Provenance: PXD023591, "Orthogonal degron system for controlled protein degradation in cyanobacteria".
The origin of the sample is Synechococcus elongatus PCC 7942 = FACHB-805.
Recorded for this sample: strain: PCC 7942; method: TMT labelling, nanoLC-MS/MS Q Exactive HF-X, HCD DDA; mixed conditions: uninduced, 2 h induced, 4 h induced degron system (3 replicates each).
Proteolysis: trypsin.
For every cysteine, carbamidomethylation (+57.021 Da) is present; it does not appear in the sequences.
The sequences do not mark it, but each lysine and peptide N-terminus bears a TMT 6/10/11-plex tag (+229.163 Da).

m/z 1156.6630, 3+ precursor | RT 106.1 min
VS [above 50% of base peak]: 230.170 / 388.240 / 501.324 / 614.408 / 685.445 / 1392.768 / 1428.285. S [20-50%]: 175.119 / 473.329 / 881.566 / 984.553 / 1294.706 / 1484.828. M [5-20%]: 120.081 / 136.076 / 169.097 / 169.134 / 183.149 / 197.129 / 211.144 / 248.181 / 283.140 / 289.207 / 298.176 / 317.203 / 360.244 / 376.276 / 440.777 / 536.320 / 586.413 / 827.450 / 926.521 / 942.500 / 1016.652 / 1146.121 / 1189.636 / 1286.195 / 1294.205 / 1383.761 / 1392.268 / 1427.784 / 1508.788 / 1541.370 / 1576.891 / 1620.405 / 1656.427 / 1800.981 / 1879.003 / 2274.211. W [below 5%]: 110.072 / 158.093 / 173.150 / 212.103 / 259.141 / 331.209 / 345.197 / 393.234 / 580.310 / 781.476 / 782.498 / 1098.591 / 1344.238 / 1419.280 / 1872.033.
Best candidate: SALIAPVPISPNAIQQIVNRGDTFSIFLTR (fairly high, 90%)
Modifications: only the fixed ones
Monoisotopic mass: 3466.9503 Da
Bonds covered: 10 of 29
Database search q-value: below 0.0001
Source protein: DUF1400 domain-containing protein (Synpcc7942_0391, Q31R96)
Precursor neutral mass: 3466.967 Da
Stretches of unproven order: P8-D22, T23-I26, F27-T29
What each peak is: imm F 120.081; y1-NH3 158.093; AP internal 169.097; PV-CO internal 169.134; y1 175.119; PI-CO internal 183.149; PV internal 197.129; PI internal 211.144; PN internal 212.103; whole tag 230.170; y2-NH3 259.141; PNA internal 283.140; a1 289.207; PIS internal 298.176; b1 317.203; a2 360.244; b2 388.240; a3 473.329; b3 501.324; y4 536.320; PISPNA internal 580.310; a4 586.413; b4 614.408; b5 685.445; b6 782.498; b7 881.566; y8 984.553; y23^2 1294.205; y25-NH3^2 1383.761; y25^2 1392.268; y26-NH3^2 1419.280; y26^2 1427.784; y13-NH3 1508.788